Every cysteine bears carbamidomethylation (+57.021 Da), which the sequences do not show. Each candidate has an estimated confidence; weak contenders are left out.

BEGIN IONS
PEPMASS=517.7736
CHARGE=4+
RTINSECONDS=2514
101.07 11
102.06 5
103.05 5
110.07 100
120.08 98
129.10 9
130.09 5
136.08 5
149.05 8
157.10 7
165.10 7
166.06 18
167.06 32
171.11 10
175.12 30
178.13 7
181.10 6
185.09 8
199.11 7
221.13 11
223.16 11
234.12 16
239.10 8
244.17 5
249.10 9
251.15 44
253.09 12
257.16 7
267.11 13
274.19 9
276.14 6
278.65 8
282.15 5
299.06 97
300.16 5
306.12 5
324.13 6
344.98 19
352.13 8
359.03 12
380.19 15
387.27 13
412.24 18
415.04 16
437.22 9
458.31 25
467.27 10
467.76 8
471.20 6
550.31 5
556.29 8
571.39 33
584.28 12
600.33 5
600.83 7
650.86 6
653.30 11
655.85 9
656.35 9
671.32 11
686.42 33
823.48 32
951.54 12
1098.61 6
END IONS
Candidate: LHEGFSPTTFQHDLALVR, 0.99
Mods: none; Matched intensity: 69%; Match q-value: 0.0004; Organism: Equus caballus; Measured neutral mass: 2067.065 Da
Peak annotations:
110.07 imm. H
120.08 imm. F
251.15 b2
686.42 y6
571.39 y5
823.48 y7
175.12 y1
458.31 y4
412.24 y7++
380.19 b3
387.27 y3
267.11 internal-HE
951.54 y8
253.09 internal-HD
584.28 b5
653.30 b6-H2O
101.07 imm. Q
671.32 b6
223.16 a2
171.11 internal-PT-CO
467.27 y8-H2O++
249.10 internal-HE-H2O
437.22 b4
274.19 y2
467.76 y8-NH3++
185.09 internal-SP
556.29 a5
157.10 internal-SP-CO
199.11 internal-PT
600.83 y10++ 13C
257.16 y2-NH3
276.14 internal-FQ
1098.61 y9
181.10 internal-PT-H2O
471.20 internal-HEGF
324.13 internal-HEG
650.86 y11++
102.06 imm. E
600.33 y10++
282.15 internal-PTT-H2O
300.16 internal-PTT
306.12 internal-HEG-H2O

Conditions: The sample originates from Equus caballus. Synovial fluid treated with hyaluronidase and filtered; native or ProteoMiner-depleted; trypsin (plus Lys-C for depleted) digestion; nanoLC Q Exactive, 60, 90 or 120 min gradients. Recorded for this sample: material: synovial fluid; extract: native (no depletion). Enzymatic digestion was performed using trypsin. Acquired on Q Exactive.